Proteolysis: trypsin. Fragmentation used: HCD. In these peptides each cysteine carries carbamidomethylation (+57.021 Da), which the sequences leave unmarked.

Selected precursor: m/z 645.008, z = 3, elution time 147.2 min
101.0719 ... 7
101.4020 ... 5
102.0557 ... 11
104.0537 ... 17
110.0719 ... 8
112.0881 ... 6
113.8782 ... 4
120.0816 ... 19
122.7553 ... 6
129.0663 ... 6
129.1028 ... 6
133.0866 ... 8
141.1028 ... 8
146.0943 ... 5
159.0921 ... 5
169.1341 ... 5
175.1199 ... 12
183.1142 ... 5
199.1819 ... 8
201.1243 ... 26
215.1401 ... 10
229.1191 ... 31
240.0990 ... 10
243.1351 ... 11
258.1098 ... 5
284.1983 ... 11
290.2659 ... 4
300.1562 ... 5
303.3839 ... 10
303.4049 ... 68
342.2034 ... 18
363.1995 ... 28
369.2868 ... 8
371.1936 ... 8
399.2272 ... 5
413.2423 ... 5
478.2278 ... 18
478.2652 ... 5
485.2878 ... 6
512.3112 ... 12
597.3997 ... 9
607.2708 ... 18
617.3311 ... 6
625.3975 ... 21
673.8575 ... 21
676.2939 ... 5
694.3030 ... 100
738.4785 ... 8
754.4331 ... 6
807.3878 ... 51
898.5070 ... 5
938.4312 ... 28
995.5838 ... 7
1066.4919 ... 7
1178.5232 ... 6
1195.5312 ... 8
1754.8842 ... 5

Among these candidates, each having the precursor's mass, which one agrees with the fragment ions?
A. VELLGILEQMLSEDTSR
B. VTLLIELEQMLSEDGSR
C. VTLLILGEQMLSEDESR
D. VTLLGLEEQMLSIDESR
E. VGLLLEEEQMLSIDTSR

Final answer: A, VELLGILEQMLSEDTSR. b and y ions that find a matching peak: 15 for A, 2 for B, 2 for C, 3 for D and 5 for E.

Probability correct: 99%
Explained peaks: 175.1199 (y1), 363.1995 (y3), 478.2278 (y4), 607.2708 (y5), 694.3030 (y6), 807.3878 (y7), 938.4312 (y8), 1066.4919 (y9), 1195.5312 (y10), 229.1191 (b2), 342.2034 (b3), 512.3112 (b5), 625.3975 (b6), 738.4785 (b7), 995.5838 (b9), 676.2939 (y6-H2O), 201.1243 (a2), 597.3997 (a6), 215.1401 (internal EL-CO), 240.0990 (internal EQ-H2O), 243.1351 (internal EL), 258.1098 (internal EQ), 284.1983 (internal LLG), 371.1936 (internal LEQ), 413.2423 (internal ELLG), 101.0719 (immonium Q), 102.0557 (immonium E), 104.0537 (immonium M), 112.0881 (immonium R-NH3)